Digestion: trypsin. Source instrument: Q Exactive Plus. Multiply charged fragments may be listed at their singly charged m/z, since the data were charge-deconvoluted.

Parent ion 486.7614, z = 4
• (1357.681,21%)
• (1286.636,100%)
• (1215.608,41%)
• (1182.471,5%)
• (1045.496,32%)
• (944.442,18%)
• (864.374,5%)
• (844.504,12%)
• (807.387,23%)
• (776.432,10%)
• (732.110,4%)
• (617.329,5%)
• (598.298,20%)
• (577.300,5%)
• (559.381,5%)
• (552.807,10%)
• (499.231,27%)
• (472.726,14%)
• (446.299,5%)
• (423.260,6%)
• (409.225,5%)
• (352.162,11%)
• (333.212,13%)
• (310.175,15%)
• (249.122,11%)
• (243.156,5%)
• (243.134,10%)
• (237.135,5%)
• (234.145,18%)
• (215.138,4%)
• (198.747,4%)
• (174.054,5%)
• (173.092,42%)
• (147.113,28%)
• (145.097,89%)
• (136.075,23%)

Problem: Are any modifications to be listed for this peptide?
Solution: None to report.

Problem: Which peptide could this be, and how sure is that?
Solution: VHDFVIEAEKGWSLVSK
Estimated confidence: 99%
Next best: none in contention

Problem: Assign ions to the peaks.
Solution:
- 147.113: y1
- 499.231: b4
- 598.298: b5
- 234.145: y2
- 333.212: y3
- 352.162: b3
- 552.807: y10^2
- 776.432: y7
- 237.135: b2
- 617.329: y11^2
- 446.299: y4
- 215.138: y4-NH3^2

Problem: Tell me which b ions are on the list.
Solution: b2, b3, b4 and b5.

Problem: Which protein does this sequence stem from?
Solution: Alkaline phosphatase D (SAMN05444388_10154, A0A1M5FQN9), residues 312 to 328.

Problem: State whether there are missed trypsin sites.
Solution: 1: after K10.

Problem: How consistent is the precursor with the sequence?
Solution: Computed m/z 486.7611, giving +0.6 ppm error.